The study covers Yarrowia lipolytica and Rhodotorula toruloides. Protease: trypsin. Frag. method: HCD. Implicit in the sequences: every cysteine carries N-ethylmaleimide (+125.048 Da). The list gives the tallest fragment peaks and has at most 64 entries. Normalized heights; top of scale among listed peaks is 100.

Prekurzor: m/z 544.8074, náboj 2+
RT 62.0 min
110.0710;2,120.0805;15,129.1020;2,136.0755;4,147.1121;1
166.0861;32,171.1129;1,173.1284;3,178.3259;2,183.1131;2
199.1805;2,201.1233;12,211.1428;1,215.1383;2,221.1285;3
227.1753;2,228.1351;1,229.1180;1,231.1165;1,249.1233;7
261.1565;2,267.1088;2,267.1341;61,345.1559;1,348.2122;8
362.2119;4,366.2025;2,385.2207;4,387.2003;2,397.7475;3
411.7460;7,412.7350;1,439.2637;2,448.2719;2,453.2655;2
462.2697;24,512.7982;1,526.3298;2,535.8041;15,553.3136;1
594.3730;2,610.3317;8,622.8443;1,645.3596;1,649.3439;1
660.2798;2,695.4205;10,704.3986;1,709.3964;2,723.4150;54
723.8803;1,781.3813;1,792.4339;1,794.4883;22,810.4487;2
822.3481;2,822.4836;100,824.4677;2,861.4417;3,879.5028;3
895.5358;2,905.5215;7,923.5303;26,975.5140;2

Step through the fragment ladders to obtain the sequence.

The precursor ion (m/z 544.8074, charge 2+) has a neutral mass of 1087.600 Da.

The y-ion series, read from the C-terminus, with a start of 19.018 (water plus a proton):
y1 166.0861: +147.0683 = F
y2 267.1341: +101.0480 = T
y3 366.2025: +99.0684 = V
y(n) 704.3986: +338.1961 = a gap, left open
Spacing between the final y ion and MH+: 384.21 = a gap, left open

b ions, from the N-terminus, starting at a proton (1.007):
b2 229.1180: +228.1107 = possibly D + L/I, or E + V, or M + P
b3 385.2207: +156.1027 = R
b5 553.3136: +168.0929 = possibly A + P
b6 610.3317: +57.0181 = G
b7 723.4150: +113.0833 = L/I
b8 822.4836: +99.0686 = V
b9 923.5303: +101.0467 = T
Gap from the last b ion to MH+ - H2O: 147.07 = F

What the steps support is (228.1107 Da)R(168.0929 Da)GLVTF; they leave the rest open. L = Leu or Ile.

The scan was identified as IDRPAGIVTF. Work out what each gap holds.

ID accounts for the 228.1107 gap (calc. 228.111).
PA accounts for the 168.0929 gap (calc. 168.090).
The whole peptide comes to 1087.603 Da, against 1087.600 measured.

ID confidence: 99%
Peak annotations:
  120.08 immonium F
  166.09 y1
  171.11 int GI
  201.12 a2
  229.12 b2
  249.12 y2-H2O
  267.13 y2
  362.21 b7++
  366.20 y3
  385.22 b3
  411.75 b8++
  453.27 b9-H2O++
  462.27 b9++
  535.80 precursor-H2O++
  553.31 b5
  610.33 b6
  695.42 a7
  704.40 y7
  723.42 b7
  794.49 a8
  822.48 b8
  895.54 a9
  905.52 b9-H2O
  923.53 b9